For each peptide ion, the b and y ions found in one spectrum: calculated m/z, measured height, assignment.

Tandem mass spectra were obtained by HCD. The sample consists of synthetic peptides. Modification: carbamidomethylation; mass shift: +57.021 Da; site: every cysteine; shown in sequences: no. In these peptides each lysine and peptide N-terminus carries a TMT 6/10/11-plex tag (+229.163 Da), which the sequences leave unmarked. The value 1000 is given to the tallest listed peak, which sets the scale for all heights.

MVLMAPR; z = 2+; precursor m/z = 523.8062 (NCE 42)
- 573.363 1000 (b3+)
- 460.279 630 (b2+)
- 704.404 570 (b4+)
- 361.211 490 (b1+)
- 175.119 350 (y1+)
- 272.172 280 (y2+)
- 686.402 200 (y6+)
- 775.441 190 (b5+)
- 587.333 160 (y5+)
- 343.209 110 (y3+)
- 474.249 110 (y4+)

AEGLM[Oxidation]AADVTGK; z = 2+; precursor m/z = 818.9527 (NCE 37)
- 633.413 1000 (y4+)
- 819.477 770 (y6+)
- 430.250 750 (b2+)
- 433.297 750 (y2+)
- 600.355 730 (b4+)
- 534.345 710 (y3+)
- 487.271 620 (b3+)
- 301.207 550 (b1+)
- 890.514 420 (y7+)
- 748.440 390 (y5+)
- 376.276 330 (y1+)
- 818.428 150 (b6+)
- 1004.492 150 (b8+)
- 747.391 140 (b5+)
- 1103.560 40 (b9+)
- 1037.550 30 (y8+)
- 1204.608 20 (b10+)
- 1207.655 20 (y10+)
- 1261.630 20 (b11+)
- 1336.698 10 (y11+)

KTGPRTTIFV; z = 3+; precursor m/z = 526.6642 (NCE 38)
- 657.419 1000 (b8++)
- 600.877 963 (b7++)
- 265.155 889 (y2+)
- 118.086 395 (y1+)
- 730.953 296 (b9++)
- 294.218 210 (b1++)
- 373.252 185 (b3++)
- 344.742 136 (b2++)
- 991.557 136 (y9+)
- 499.829 86 (b5++)
- 890.509 74 (y8+)
- 550.353 49 (b6++)
- 833.488 49 (y7+)
- 421.779 37 (b4++)

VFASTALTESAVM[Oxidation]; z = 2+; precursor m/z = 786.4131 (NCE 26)
- 265.122 1000 (y2+)
- 166.053 867 (y1+)
- 919.545 667 (b7+)
- 806.461 267 (b6+)
- 336.159 200 (y3+)
- 423.191 200 (y4+)
- 1020.593 200 (b8+)
- 1149.635 200 (b9+)
- 1236.667 133 (b10+)
- 1307.704 133 (b11+)

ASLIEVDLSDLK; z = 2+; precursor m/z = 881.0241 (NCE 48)
- 388.239 1000 (b2+)
- 501.323 700 (b3+)
- 301.207 530 (b1+)
- 489.360 380 (y2+)
- 376.276 330 (y1+)
- 743.450 300 (b5+)
- 614.407 270 (b4+)
- 957.545 160 (b7+)
- 691.419 60 (y4+)
- 804.503 50 (y5+)
- 604.387 40 (y3+)
- 842.518 40 (b6+)
- 919.530 40 (y6+)

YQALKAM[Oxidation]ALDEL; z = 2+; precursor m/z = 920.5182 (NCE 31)
- 790.450 1000 (b10++)
- 854.971 514 (b11++)
- 732.936 386 (b9++)
- 676.394 357 (b8++)
- 567.358 300 (b6++)
- 640.875 286 (b7++)
- 393.234 271 (b1+)
- 521.292 229 (b2+)
- 705.413 157 (b4+)
- 592.329 143 (b3+)
- 1062.671 100 (b5+)
- 1133.708 71 (b6+)
- 1135.623 57 (y8+)
- 1319.744 43 (y10+)
- 1248.707 29 (y9+)
- 1447.803 29 (y11+)

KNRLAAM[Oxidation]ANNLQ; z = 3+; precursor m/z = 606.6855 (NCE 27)
- 779.948 1000 (b10++)
- 836.490 717 (b11++)
- 147.076 626 (y1+)
- 260.160 182 (y2+)
- 722.927 172 (b9++)
- 630.387 40 (b7++)
- 665.905 40 (b8++)
- 374.203 20 (y3+)
- 556.869 20 (b6++)

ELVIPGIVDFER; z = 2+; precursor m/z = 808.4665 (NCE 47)
- 359.213 1000 (b1+)
- 472.297 950 (b2+)
- 571.365 670 (b3+)
- 451.230 590 (y3+)
- 175.119 570 (y1+)
- 684.449 230 (b4+)
- 932.484 140 (y8+)
- 838.524 80 (b6+)
- 304.162 50 (y2+)
- 566.257 50 (y4+)
- 665.325 30 (y5+)
- 835.431 30 (y7+)
- 1045.568 30 (y9+)
- 778.409 20 (y6+)
- 1144.636 20 (y10+)
- 1257.720 20 (y11+)

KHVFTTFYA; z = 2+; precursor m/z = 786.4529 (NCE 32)
- 586.863 1000 (b6++)
- 536.339 857 (b5++)
- 485.816 813 (b4++)
- 660.397 637 (b7++)
- 741.929 198 (b8++)
- 253.118 154 (y2+)
- 724.487 132 (b2+)
- 823.555 99 (b3+)
- 970.624 66 (b4+)
- 1071.672 55 (b5+)
- 1172.719 44 (b6+)

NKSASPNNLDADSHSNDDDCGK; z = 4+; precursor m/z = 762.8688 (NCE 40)
- 636.359 1000 (b8++)
- 473.790 810 (b5++)
- 750.415 780 (b10++)
- 843.447 700 (b12++)
- 593.328 650 (y3+)
- 1139.484 610 (y8+)
- 579.338 580 (b7++)
- 433.297 470 (y2+)
- 708.355 440 (y4+)
- 1052.452 400 (y7+)
- 823.382 380 (y5+)
- 946.572 350 (b5+)
- 430.274 330 (b4++)
- 886.963 270 (b13++)
- 692.901 260 (b9++)
- 785.933 260 (b11++)
- 938.409 250 (y6+)
- 376.276 210 (y1+)
- 394.755 150 (b3++)
- 638.775 130 (y9++)
- 859.540 130 (b4+)
- 344.213 110 (b1+)
- 788.503 80 (b3+)
- 1157.668 70 (b7+)
- 351.239 60 (b2++)

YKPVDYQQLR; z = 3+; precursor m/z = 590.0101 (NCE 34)
- 531.323 1000 (b5++)
- 707.383 480 (y5+)
- 375.749 350 (b2++)
- 175.119 290 (y1+)
- 676.884 220 (b7++)
- 740.914 210 (b8++)
- 1018.532 200 (y8+)
- 612.855 190 (b6++)
- 688.398 120 (y9++)
- 473.810 110 (b4++)
- 393.234 100 (b1+)
- 797.456 90 (b9++)
- 822.410 80 (y6+)
- 288.203 30 (y2+)
- 416.262 30 (y3+)
- 544.320 30 (y4+)
- 424.276 20 (b3++)
- 750.491 20 (b2+)
- 921.479 20 (y7+)
- 1061.640 10 (b5+)

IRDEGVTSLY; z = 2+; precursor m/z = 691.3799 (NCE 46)
- 400.727 1000 (b5++)
- 182.081 567 (y1+)
- 343.254 500 (b1+)
- 800.446 456 (b5+)
- 450.261 367 (b6++)
- 614.382 289 (b3+)
- 499.355 222 (b2+)
- 743.425 222 (b4+)
- 500.785 200 (b7++)
- 295.165 144 (y2+)
- 899.515 144 (b6+)
- 544.301 89 (b8++)
- 1000.562 67 (b7+)
- 1087.594 44 (b8+)
- 1039.505 11 (y9+)

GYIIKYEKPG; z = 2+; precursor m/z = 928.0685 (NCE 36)
- 842.026 1000 (b8++)
- 563.339 460 (b3+)
- 450.255 450 (b2+)
- 530.350 330 (y3+)
- 1033.681 290 (b5+)
- 1325.787 270 (b7+)
- 676.423 250 (b4+)
- 822.456 240 (y5+)
- 663.397 220 (b7++)
- 287.192 170 (b1+)
- 1179.714 160 (y6+)
- 659.393 130 (y4+)
- 1196.744 130 (b6+)
- 646.903 100 (y7++)
- 1292.798 100 (y7+)
- 590.361 90 (y6++)
- 173.092 50 (y2+)
- 517.344 50 (b5++)
- 784.976 50 (y9++)
- 598.876 40 (b6++)
- 703.445 40 (y8++)
- 1405.882 40 (y8+)